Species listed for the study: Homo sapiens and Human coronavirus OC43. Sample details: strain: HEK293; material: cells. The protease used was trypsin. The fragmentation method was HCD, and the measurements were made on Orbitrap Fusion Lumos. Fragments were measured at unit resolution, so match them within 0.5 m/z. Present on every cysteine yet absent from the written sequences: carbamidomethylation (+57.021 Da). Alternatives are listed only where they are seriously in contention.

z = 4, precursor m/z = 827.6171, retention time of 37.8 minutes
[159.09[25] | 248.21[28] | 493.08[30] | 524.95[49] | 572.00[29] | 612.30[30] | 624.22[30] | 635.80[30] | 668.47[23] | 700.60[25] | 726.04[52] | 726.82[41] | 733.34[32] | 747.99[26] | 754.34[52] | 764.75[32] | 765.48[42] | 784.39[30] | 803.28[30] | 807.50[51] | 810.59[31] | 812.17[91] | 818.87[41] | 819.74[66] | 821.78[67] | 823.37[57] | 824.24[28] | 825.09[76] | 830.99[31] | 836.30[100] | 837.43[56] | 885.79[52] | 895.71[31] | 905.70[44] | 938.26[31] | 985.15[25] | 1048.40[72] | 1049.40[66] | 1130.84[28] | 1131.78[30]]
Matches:
1. DRWM(ox)NVGHEEEELKPYTEPDPDFNDTK | 0.90
Modified residues: oxidation on M4; Molecular formula: C143H207N37O52S; Calculated mass: 3306.4412 Da; Precursor mass error: -0.6 ppm; Share of listed intensity explained: 43%; Bonds covered: 10 of 26; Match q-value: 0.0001; From protein: Serine/threonine-protein kinase MARK1 (MARK1, Q9P0L2); Position in protein: 308-334; Organism: Homo sapiens; Order not fixed by the main ion series: D1-V6, G7-E10, P15-E18, P19-D20, P21-D22, F23-D25, T26-K27
What each peak is:
y7	836.30
y9	1048.40
b13²⁺	821.78
precursor-H2O⁴⁺	823.37
y7+i	837.43
b14²⁺	885.79
b18³⁺	754.34
y9²⁺	524.95
b12²⁺	764.75
y21³⁺	830.99
y5	624.22
b10²⁺	635.80
b18²⁺	1130.84
y2	248.21
Imm-W	159.09
b11²⁺	700.60